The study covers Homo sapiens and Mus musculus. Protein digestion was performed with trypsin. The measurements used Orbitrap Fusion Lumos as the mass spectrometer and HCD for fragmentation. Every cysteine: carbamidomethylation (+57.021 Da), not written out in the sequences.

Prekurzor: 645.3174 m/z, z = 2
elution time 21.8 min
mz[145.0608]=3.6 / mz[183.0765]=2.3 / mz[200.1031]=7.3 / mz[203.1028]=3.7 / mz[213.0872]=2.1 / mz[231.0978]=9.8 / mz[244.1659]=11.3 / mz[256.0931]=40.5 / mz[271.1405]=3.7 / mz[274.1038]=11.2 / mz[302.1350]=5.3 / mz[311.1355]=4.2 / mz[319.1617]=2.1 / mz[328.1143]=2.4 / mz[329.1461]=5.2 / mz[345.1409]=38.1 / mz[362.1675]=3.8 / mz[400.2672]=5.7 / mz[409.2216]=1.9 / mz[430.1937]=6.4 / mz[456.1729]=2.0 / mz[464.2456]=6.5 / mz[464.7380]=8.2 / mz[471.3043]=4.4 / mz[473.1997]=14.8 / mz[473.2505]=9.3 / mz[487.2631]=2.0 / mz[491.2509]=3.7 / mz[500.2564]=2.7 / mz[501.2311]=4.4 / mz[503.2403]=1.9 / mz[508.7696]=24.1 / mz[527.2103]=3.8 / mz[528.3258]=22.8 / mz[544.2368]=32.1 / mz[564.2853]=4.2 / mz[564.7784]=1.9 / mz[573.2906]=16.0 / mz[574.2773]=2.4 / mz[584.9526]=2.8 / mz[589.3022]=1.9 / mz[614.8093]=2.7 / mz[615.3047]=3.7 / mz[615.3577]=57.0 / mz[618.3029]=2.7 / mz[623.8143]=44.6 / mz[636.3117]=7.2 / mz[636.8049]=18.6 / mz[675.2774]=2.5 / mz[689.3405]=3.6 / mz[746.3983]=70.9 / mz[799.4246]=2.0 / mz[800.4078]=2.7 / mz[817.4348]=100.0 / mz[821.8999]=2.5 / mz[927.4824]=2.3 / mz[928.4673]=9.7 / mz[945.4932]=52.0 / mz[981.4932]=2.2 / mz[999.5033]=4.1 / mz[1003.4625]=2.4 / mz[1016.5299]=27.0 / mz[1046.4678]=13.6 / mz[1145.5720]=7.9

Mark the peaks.
244.1659: y2 | 400.2672: y3 | 471.3043: y4 | 528.3258: y5 | 615.3577: y6 | 746.3983: y7 | 817.4348: y8 | 409.2216: y8++ | 945.4932: y9 | 473.2505: y9++ | 1016.5299: y10 | 508.7696: y10++ | 1145.5720: y11 | 573.2906: y11++ | 145.0608: b1 | 274.1038: b2 | 345.1409: b3 | 473.1997: b4 | 544.2368: b5 | 675.2774: b6 | 1046.4678: b10 | 799.4246: y8-H2O | 800.4078: y8-NH3 | 927.4824: y9-H2O | 928.4673: y9-NH3 | 464.2456: y9-H2O++ | 464.7380: y9-NH3++ | 999.5033: y10-NH3 | 500.2564: y10-NH3++ | 564.2853: y11-H2O++ | 564.7784: y11-NH3++ | 256.0931: b2-H2O | 456.1729: b4-NH3 | 527.2103: b5-NH3 | 636.3117: prec-H2O++ | 636.8049: prec-NH3++ | 200.1031: internal AQ | 271.1405: internal AQA | 311.1355: internal EAQ-H2O | 329.1461: internal EAQ

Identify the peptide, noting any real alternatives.
(carb)-TEAQAMSGARPK (0.90)

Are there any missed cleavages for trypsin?
None.

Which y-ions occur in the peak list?
y2, y3, y4, y5, y6, y7, y8, y9, y10 and y11.